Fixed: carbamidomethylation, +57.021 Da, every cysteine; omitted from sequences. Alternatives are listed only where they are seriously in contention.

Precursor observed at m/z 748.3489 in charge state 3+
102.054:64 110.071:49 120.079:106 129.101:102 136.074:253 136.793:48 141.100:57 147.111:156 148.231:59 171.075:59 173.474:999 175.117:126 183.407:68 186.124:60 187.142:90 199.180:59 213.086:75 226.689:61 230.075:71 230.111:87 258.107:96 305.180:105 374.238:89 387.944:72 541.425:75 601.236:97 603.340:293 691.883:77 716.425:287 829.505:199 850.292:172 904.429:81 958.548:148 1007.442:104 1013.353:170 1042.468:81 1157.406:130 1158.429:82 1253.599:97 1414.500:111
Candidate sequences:
#1 DRCEDSSYSGQELITQQVK [firm]
Theoretical neutral mass: 2242.0172 Da
Intensity explained: 42%
Cleavages seen: 9 of 18
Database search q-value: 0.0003
Source protein: Uncharacterized protein (ROHU_010637, A0A498LUS7)
Position in protein: 57-75
Measured neutral mass: 2242.025 Da
Annotated peaks: 603.34 y5, 716.43 y6, 136.07 immonium Y, 829.51 y7, 850.29 b7, 1013.35 b8, 147.11 y1, 958.55 y8, 1157.41 b10, 1414.50 b12, 129.10 y1-H2O, 374.24 y3, 102.05 immonium E

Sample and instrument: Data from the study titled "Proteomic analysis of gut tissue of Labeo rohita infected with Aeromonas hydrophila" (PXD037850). Species of origin: Labeo rohita. Proteins were subjected to digestion with trypsin. Instrument and fragmentation method: Orbitrap Fusion, HCD.